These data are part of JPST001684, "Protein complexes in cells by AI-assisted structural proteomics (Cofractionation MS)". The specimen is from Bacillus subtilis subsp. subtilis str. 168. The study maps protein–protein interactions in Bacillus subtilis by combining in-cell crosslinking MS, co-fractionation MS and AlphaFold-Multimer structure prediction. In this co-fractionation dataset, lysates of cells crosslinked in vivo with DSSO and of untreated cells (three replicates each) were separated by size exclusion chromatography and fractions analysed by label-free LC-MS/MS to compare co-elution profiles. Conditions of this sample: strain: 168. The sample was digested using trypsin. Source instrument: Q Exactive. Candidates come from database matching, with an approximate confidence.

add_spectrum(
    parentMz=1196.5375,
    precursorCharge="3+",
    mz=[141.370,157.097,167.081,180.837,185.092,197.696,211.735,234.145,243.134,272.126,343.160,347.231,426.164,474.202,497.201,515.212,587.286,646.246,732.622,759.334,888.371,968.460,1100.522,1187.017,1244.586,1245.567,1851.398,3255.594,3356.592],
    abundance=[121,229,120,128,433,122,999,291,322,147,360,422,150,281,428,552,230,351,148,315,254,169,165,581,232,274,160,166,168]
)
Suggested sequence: GDPSSAMLEVLDPEQNSSFSDHYIEETFDLSK [90%]
Elemental formula: C155H231N37O59S; Theoretical neutral mass: 3586.5934 Da; Matched intensity: 71%; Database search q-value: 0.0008; Neutral mass: 3586.591 Da; Order not shown by the fragments: G1-A6, V10-L11, P13-H22, Y23-I24, E25-D29, S31-K32
Fragment annotation:
* 157.097 = PS-28 internal
* 167.081 = PS-18 internal
* 185.092 = PS internal
* 234.145 = y2
* 243.134 = LE internal
* 343.160 = PSSA internal
* 347.231 = y3
* 426.164 = b5-18
* 474.202 = PSSAM internal
* 497.201 = b6-18
* 515.212 = b6
* 587.286 = PSSAML internal
* 646.246 = b7
* 759.334 = b8
* 888.371 = b9
* 968.460 = y8
* 1100.522 = b11
* 1187.017 = y20^2+
* 1244.586 = y10